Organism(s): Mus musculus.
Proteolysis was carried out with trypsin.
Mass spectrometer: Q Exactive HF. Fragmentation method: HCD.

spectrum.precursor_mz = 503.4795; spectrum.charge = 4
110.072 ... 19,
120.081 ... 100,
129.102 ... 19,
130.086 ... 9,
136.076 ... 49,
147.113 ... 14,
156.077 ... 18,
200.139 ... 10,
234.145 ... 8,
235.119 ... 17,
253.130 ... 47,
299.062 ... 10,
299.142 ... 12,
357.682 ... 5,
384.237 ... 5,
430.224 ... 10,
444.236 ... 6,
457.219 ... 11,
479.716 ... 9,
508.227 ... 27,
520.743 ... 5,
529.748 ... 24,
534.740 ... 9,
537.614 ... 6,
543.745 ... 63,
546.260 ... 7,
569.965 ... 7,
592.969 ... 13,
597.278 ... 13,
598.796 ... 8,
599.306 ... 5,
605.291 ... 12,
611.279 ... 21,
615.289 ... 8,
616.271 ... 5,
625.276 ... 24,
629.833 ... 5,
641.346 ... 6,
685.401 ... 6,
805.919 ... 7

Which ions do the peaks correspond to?
Imm-H = 110.072, Imm-F = 120.081, Imm-Y = 136.076, y1 = 156.077, y2-H2O = 235.119, y2 = 253.130, y6-H2O++ = 299.142, y4 = 457.219, b8++ = 479.716, b9++ = 508.227, b10-H2O++ = 534.740, b10++ = 543.745, y6-H2O = 597.278, b5 = 605.291, y6 = 615.289, b11-H2O++ = 616.271, b11++ = 625.276

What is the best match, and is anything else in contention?
SSRHHHTDGAYFGTGFPH
Conf.: almost certain

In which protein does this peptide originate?
Casein kinase II subunit beta (Csnk2b, P67871), residues 148 to 165; the same sequence is also encoded elsewhere (other genes: 1).